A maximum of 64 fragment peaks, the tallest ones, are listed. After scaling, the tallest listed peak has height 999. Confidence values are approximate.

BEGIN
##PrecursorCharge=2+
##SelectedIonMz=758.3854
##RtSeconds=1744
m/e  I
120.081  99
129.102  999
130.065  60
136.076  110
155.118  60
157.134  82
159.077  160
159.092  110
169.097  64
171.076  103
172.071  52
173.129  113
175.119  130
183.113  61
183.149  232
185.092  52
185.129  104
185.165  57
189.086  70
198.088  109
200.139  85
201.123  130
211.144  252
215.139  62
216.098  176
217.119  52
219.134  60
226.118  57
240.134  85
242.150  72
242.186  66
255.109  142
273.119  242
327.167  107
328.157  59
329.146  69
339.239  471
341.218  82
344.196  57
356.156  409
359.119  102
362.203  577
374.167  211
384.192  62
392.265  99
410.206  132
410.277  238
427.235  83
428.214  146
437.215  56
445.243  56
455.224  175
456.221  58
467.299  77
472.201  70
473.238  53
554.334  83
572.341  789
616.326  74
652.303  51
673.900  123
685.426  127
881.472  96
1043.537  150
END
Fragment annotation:
m/z 159.077: b2
m/z 216.098: y3-H2O
m/z 255.109: b3-H2O
m/z 273.119: b3
m/z 339.239: PIK internal
m/z 344.196: y4-H2O
m/z 356.156: b4-H2O
m/z 359.119: GDAD internal
m/z 362.203: y4
m/z 374.167: b4
m/z 410.277: PIKA internal
m/z 445.243: a5
m/z 455.224: b5-H2O
m/z 467.299: PIKAG internal
m/z 473.238: b5
m/z 554.334: y6-H2O
m/z 572.341: y6
m/z 685.426: y7
m/z 1043.537: y11
Assignment: TGNTVGDADIPIKAGS [90%]
Modified residues: none; Chemical formula: C63H106N18O25; Precursor mass error: -0.9 ppm; Explained intensity: 46%; Cleavage: one end was not made by the enzyme

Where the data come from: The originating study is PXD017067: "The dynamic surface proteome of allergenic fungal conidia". Live conidia washed in ammonium bicarbonate, shaved with trypsin for 5 min, filtered and dried; secreted proteins purified by C4 SPE and digested. Nano-RSLC C18 reversed-phase, Q Exactive Plus/HF, positive mode, Top10 DDA with HCD. Sample conditions: organism: Alternaria alternata; material: resting conidia. Proteins were subjected to digestion with trypsin.